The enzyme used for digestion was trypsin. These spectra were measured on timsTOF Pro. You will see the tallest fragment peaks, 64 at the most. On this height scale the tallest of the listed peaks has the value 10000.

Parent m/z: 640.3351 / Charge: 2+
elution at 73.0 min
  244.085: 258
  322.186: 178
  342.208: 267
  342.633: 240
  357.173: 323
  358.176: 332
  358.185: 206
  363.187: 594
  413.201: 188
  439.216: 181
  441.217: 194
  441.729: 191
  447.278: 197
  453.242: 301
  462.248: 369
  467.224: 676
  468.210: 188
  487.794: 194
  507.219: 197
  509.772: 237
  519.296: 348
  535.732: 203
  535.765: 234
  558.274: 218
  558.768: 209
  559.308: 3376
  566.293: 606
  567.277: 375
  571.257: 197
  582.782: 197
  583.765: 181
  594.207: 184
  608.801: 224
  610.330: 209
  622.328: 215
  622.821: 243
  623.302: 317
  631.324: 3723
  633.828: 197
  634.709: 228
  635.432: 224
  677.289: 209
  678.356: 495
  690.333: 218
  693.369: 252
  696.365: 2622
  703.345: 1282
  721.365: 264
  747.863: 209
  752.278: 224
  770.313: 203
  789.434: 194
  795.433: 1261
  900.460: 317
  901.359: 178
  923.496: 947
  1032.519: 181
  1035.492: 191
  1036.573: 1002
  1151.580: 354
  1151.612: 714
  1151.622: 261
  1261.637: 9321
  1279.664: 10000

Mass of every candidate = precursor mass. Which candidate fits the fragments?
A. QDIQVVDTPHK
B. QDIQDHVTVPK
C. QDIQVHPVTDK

Option: C; peptide: QDIQVHPVTDK. The counts of b and y ions that match are 8 for A, 7 for B and 12 for C.

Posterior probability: 0.99
Annotation: 363.187 y3; 462.248 y4; 559.308 y5; 696.365 y6; 795.433 y7; 923.496 y8; 1036.573 y9; 1151.612 y10; 357.173 b3; 721.365 b6; 509.772 b9^2; 567.277 b10^2; 678.356 y6-H2O; 453.242 y8-H2O^2; 467.224 b4-H2O; 468.210 b4-NH3; 566.293 b5-H2O; 703.345 b6-H2O; 900.460 b8-NH3; 558.274 b10-H2O^2; 558.768 b10-NH3^2; 693.369 a6; 631.324 p-H2O^2; 1279.664 p; 413.201 int(PVTD)